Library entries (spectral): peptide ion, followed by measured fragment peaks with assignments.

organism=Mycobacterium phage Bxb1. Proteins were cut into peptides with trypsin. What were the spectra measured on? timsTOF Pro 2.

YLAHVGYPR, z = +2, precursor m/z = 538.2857
492.256 | 100 = y4+
591.323 | 100 = y5+
799.418 | 98 = y7+
728.379 | 64 = y6+
457.256 | 35 = a4+
400.214 | 33 = y7++
364.694 | 33 = y6++
584.317 | 24 = b5+
485.248 | 23 = b4+
456.755 | 18 = y8++
529.260 | 18
647.298 | 17
528.758 | 16
760.378 | 16
249.157 | 15 = a2+
556.321 | 12 = a5+
912.503 | 11 = y8+
529.773 | 11 = precursor-NH3++
277.150 | 9 = b2+
322.185 | 9 = int. LAH
641.341 | 8 = b6+
500.254 | 7
783.350 | 7
911.383 | 5
776.407 | 5 = a7+
436.236 | 5
782.346 | 5
350.174 | 5
804.408 | 4 = b7+
228.110 | 4
631.282 | 4
188.049 | 4
255.145 | 4 = y2-NH3+
667.312 | 4
761.369 | 4
520.251 | 4
275.102 | 4
270.124 | 4
287.147 | 4
373.128 | 4
ID confidence: 99%

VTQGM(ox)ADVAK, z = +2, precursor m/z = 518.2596
707.337 | 100 = y7+
835.396 | 85 = y8+
936.440 | 39 = y9+
643.337 | 38 = y7-CH4SO+
468.725 | 30 = y9++
818.370 | 27 = b8+
771.395 | 24 = y8-CH4SO+
409.691 | 22 = y8-NH3++
377.687 | 22
409.199 | 20 = y8-H2O++
432.243 | 18 = y4+
754.370 | 18 = b8-CH4SO+
503.279 | 16 = y5+
418.201 | 14 = y8++
442.202 | 13
502.157 | 13
509.253 | 11 = precursor-H2O++
817.385 | 10 = y8-H2O+
386.201 | 10 = b4+
650.317 | 9 = y6+
618.254 | 8
377.197 | 8
317.216 | 7 = y3+
586.316 | 7 = y6-CH4SO+
436.727 | 7 = y9-CH4SO++
311.168 | 6 = b3-H2O+
601.226 | 6
459.720 | 6 = y9-H2O++
872.443 | 6 = y9-CH4SO+
719.302 | 5 = b7+
465.205 | 5
500.749 | 5
947.433 | 5
424.216 | 5
438.161 | 5
460.213 | 4 = y9-NH3++
287.139 | 4
689.326 | 4 = y7-H2O+
398.202 | 4
415.715 | 4
ID confidence: 99%

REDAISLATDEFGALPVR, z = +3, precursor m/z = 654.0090
612.378 | 100 = y6+
759.448 | 44 = y7+
785.410 | 44 = b7+
672.326 | 36 = b6+
856.447 | 36 = b8+
371.237 | 34 = y3+
585.296 | 31 = b5+
555.357 | 29 = y5+
484.320 | 22 = y4+
648.336 | 20 = precursor-H2O+++ iso1
601.284 | 18 = b11++
1003.513 | 16 = y9+
888.488 | 15 = y8+
648.004 | 15 = precursor-H2O+++
1201.564 | 15 = b11+
428.729 | 14 = b8++
592.781 | 13 = b11-H2O++ iso1
592.279 | 10 = b11-H2O++
470.248 | 10 = b9-H2O++
527.761 | 9 = b10-H2O++
479.250 | 9 = b9++
642.003 | 9
380.226 | 8 = y7++
536.765 | 7 = b10++
703.331 | 7 = b13++
1105.563 | 7 = y10+ iso1
1104.560 | 7 = y10+
472.213 | 7 = b4+
384.207 | 6 = b7-H2O++
1072.519 | 6 = b10+
957.491 | 5 = b9+
694.328 | 5 = b13-H2O++
1175.596 | 5 = y11+
417.158 | 5 = int. ATDE
513.760 | 5
622.250 | 5
552.788 | 4 = y10++
393.713 | 4
675.319 | 4
346.121 | 4 = int. TDE
ID confidence: 99%